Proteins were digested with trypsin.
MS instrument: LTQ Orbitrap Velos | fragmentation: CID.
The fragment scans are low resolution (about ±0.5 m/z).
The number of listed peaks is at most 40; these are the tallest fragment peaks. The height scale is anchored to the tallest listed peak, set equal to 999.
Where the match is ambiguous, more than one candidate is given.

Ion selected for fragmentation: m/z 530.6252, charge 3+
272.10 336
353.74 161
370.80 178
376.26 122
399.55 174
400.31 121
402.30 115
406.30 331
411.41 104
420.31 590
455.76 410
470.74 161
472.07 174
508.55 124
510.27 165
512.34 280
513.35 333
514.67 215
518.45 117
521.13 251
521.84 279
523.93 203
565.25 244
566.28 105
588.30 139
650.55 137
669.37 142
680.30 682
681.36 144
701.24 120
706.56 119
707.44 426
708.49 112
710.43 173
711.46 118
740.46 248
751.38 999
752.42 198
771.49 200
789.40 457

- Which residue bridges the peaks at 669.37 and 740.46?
  The difference is 71.09, which corresponds to alanine (A), residue mass 71.04.

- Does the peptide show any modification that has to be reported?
  No, none to report.

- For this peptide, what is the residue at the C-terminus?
  R (arginine).

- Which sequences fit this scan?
  GLKEIQAVADYNIR
How sure: 99%

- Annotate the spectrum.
  370.80 (b7++), 376.26 (y6++), 402.30 (y3), 420.31 (b8++), 455.76 (b9++), 513.35 (b10++), 565.25 (y4), 566.28 (y4 iso1), 669.37 (b6), 680.30 (y5), 681.36 (y5 iso1), 710.43 (y12++), 740.46 (b7), 751.38 (y6), 752.42 (y6 iso1)

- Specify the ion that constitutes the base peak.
  That's y6 at m/z 751.38, in other words the last 6 residues (ADYNIR), charge 1+.

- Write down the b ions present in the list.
  b6, b7, b8, b9 and b10.